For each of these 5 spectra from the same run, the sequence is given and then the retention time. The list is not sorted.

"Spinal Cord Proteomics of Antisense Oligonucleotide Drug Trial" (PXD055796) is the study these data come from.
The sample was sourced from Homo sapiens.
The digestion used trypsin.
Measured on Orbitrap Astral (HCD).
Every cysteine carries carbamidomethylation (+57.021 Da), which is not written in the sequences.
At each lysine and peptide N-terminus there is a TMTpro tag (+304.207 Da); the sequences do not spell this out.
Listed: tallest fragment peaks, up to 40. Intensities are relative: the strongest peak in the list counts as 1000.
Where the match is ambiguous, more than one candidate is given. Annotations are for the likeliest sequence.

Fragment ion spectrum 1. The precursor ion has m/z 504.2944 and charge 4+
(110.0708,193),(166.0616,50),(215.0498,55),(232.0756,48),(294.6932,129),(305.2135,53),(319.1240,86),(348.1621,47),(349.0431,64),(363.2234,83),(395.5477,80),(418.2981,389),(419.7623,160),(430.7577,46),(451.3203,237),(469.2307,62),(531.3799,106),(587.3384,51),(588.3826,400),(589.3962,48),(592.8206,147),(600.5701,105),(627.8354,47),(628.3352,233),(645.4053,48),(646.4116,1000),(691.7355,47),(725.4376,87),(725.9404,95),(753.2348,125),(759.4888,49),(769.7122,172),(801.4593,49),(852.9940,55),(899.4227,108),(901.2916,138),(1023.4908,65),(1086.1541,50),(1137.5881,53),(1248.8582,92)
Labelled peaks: [(451.3203, "y_1"), (588.3826, "y_2"), (294.6932, "y_2++"), (725.4376, "y_3"), (363.2234, "y_3++"), (419.7623, "y_4++"), (592.8206, "y_6++"), (395.5477, "y_6+++"), (628.3352, "y_7++"), (418.2981, "b_1"), (531.3799, "b_2"), (646.4116, "b_3"), (759.4888, "b_4"), (232.0756, "int(AC)"), (110.0708, "immonium H"), (305.2135, "tag ion")]
Ranked matches:
- LLDIACWIHHK - 0.99
Retention time: 11.5 min

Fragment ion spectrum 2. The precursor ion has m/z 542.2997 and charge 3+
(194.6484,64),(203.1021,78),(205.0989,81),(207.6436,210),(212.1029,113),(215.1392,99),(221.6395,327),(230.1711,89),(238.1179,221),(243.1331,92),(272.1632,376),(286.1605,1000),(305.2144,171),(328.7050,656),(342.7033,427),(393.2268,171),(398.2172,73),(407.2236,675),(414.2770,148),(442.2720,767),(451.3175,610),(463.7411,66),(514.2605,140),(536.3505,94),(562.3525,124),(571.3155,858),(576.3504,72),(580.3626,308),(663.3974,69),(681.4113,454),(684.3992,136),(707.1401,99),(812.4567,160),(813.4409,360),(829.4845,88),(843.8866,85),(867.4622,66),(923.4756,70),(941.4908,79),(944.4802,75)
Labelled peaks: [(451.3175, "y_1"), (580.3626, "y_2"), (681.4113, "y_3"), (812.4567, "y_4"), (941.4908, "y_5"), (442.2720, "b_1"), (221.6395, "b_1++"), (571.3155, "b_2"), (286.1605, "b_2++"), (684.3992, "b_3"), (342.7033, "b_3++"), (813.4409, "b_4"), (407.2236, "b_4++"), (944.4802, "b_5"), (562.3525, "y_2-H2O"), (663.3974, "y_3-H2O"), (923.4756, "y_5-H2O"), (398.2172, "b_4-H2O++"), (463.7411, "b_5-H2O++"), (514.2605, "b_6-H2O++"), (414.2770, "a_1"), (215.1392, "int(EI-CO)"), (243.1331, "int(EI)"), (305.2144, "tag ion")]
Ranked matches:
- HEIEMTEK - 0.99
Retention time: 2.3 min

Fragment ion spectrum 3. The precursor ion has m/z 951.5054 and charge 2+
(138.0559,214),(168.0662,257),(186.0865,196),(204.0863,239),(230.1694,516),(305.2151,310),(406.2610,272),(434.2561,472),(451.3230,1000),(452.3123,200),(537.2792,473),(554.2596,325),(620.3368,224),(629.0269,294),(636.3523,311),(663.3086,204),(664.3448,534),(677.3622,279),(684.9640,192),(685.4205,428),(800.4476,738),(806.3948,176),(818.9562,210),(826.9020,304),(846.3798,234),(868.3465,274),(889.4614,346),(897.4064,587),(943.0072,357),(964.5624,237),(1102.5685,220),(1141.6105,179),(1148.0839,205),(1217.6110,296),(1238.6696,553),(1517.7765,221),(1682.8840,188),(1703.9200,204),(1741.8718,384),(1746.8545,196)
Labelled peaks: [(451.3230, "y_1"), (685.4205, "y_3"), (800.4476, "y_4"), (1141.6105, "y_7"), (1238.6696, "y_8"), (434.2561, "b_1"), (664.3448, "b_3"), (889.4614, "b_5"), (1102.5685, "b_7"), (1217.6110, "b_8"), (406.2610, "a_1"), (636.3523, "a_3"), (943.0072, "p-NH3++"), (554.2596, "int(PQNVD)"), (305.2151, "tag ion")]
Ranked matches:
- ETEPQNVDFSK - 0.99
Retention time: 4.6 min

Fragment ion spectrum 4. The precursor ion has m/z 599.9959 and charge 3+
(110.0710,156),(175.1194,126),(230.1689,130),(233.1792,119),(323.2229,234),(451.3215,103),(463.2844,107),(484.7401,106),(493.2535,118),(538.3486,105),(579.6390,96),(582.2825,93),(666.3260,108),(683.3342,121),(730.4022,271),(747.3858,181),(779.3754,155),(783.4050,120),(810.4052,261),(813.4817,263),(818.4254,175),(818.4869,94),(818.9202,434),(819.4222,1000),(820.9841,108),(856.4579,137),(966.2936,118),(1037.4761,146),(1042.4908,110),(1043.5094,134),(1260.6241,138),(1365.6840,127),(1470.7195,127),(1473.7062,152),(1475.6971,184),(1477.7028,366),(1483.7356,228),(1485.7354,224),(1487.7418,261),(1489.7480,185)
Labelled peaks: [(451.3215, "y_1"), (538.3486, "y_2"), (813.4817, "y_4"), (856.4579, "b_4"), (493.2535, "b_5++"), (1260.6241, "b_7"), (484.7401, "b_5-NH3++"), (110.0710, "immonium H")]
Ranked matches:
- EREHEFQSK - 0.98
Retention time: 1.5 min

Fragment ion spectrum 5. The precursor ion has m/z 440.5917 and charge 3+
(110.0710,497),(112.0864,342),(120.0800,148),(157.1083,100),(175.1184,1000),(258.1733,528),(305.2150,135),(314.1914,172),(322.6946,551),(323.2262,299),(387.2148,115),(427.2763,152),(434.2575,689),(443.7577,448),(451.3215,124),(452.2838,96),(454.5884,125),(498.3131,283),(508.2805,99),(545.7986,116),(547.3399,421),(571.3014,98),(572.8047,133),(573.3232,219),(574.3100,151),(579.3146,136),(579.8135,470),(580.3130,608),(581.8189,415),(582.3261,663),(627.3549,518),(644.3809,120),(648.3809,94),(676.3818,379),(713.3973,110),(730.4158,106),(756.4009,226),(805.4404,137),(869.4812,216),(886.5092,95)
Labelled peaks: [(175.1184, "y_1"), (258.1733, "y_4++"), (644.3809, "y_5"), (322.6946, "y_5++"), (387.2148, "y_6++"), (886.5092, "y_7"), (443.7577, "y_7++"), (434.2575, "b_1"), (547.3399, "b_2"), (676.3818, "b_3"), (573.3232, "b_7++"), (157.1083, "y_1-H2O"), (314.1914, "y_2-NH3"), (427.2763, "y_3-NH3"), (498.3131, "y_4-NH3"), (627.3549, "y_5-NH3"), (756.4009, "y_6-NH3"), (869.4812, "y_7-NH3"), (648.3809, "a_3"), (112.0864, "immonium R-NH3"), (305.2150, "tag ion")]
Ranked matches:
- ELEEALRR - 0.90
Retention time: 2.8 min